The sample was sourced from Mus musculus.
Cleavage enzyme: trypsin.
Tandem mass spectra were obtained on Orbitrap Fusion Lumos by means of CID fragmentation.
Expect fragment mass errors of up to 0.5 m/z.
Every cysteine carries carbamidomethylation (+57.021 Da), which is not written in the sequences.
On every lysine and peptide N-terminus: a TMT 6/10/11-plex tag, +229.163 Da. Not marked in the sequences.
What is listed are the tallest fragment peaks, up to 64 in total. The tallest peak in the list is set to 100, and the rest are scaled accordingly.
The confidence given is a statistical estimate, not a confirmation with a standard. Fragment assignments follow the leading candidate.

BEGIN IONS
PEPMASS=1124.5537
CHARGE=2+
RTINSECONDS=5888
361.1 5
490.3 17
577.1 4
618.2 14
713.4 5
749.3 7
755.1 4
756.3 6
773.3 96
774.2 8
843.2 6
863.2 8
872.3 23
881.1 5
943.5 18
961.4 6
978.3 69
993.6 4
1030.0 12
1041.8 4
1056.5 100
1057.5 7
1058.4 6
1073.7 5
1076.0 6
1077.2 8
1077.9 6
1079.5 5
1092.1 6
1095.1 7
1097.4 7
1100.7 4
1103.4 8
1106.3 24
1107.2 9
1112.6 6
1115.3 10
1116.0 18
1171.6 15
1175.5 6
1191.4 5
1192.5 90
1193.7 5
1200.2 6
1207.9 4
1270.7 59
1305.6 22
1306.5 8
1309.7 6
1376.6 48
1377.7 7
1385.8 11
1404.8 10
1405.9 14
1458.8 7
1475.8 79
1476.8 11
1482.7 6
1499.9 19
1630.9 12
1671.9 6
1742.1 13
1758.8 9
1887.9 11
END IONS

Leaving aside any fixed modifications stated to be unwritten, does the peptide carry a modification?
No modifications to list.

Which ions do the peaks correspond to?
y10 (1056.5), y7 (773.3), b8 (1192.5), b11 (1475.8), b6 (978.3), y12 (1270.7), b10 (1376.6), y8 (872.3), b9 (1305.6), y14 (1499.9), y9 (943.5), b2 (490.3), y11 (1171.6), b3 (618.2), y15 (1630.9), y17 (1887.9), y13 (1385.8), b11 13C (1476.8), p-18^2+ (1115.3), y16 (1758.8), b5 (863.2), y7 13C (774.2), b9 13C (1306.5), b11-17 (1458.8), b4 (749.3), b10 13C (1377.7), y10 13C (1057.5), b13 (1671.9), b8-17 (1175.5), b6-17 (961.4), y14-17 (1482.7), y7-17 (756.3), b1 (361.1)

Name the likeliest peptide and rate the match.
MEQMNDVDLAVPVMSPSR
Confidence: 99%

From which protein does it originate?
Mitochondrial mRNA pseudouridine synthase Rpusd3 (Rpusd3, Q14AI6), residues 185 to 202.

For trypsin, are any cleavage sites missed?
None present.

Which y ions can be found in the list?
y7, y8, y9, y10, y11, y12, y13, y14, y15, y16 and y17.